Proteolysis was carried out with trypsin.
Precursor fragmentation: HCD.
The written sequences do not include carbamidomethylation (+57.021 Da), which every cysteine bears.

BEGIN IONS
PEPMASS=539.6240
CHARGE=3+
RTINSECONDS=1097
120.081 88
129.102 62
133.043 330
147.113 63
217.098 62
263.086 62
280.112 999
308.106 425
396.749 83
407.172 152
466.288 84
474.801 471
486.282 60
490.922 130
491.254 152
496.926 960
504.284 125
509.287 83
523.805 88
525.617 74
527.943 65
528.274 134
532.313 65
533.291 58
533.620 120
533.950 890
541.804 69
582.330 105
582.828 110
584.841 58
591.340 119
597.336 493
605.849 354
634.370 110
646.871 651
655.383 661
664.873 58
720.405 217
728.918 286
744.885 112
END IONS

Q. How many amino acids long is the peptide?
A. 12 residues in total.

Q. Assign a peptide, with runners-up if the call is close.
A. {"CFVFDRPVHRRK": "99%"}

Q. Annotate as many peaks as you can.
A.
| m/z | ion |
|---|---|
| 147.113 | y1 +K |
| 396.749 | y6^2 |
| 474.801 | y7^2 +R |
| 532.313 | y8^2 +D |
| 605.849 | y9^2 +F |
| 655.383 | y10^2 +V |
| 728.918 | y11^2 +F |
| 486.282 | y11^3 |
| 308.106 | b2 +CF |
| 407.172 | b3 +V |
| 129.102 | y1-H2O |
| 466.288 | y7-NH3^2 |
| 523.805 | y8-NH3^2 |
| 597.336 | y9-NH3^2 |
| 646.871 | y10-NH3^2 |
| 720.405 | y11-NH3^2 |
| 133.043 | a1 |
| 280.112 | a2 |
| 533.620 | prec-H2O^3 |
| 533.950 | prec-NH3^3 |
| 120.081 | Imm-F |